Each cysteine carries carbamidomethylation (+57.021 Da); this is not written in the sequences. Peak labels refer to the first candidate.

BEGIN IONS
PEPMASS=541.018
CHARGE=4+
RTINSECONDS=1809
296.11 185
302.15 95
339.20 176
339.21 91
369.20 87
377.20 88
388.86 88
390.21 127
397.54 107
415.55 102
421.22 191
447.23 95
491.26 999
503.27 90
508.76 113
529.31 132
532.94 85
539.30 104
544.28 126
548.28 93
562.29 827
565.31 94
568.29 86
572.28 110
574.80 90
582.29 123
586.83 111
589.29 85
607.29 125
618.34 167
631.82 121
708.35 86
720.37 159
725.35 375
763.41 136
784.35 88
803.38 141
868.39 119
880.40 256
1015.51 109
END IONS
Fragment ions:
390.21 y3
491.26 y4
562.29 y5
725.35 y6
302.15 b3
582.29 b11++
544.28 y5-H2O
539.30 b6-H2O
339.20 internal PGIA
607.29 internal PHKED
720.37 internal PHKEDI
Peptide: FPGIAAPHKEDICYATTNR
Certainty: 0.90
Mods: only the fixed ones; Molecular formula: C95H145N27O29S; Theoretical neutral mass: 2160.0422 Da; Intensity explained: 49%; Observed mass: 2160.043 Da; Order not shown by the fragments: F1-G3, I4-D11, I12-C13, T17-R19

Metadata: Material from Caulobacter vibrioides NA1000 was analysed. The sample: strain: NA1000; material: whole cells. Proteolysis was carried out with trypsin. The spectra were recorded on timsTOF Pro.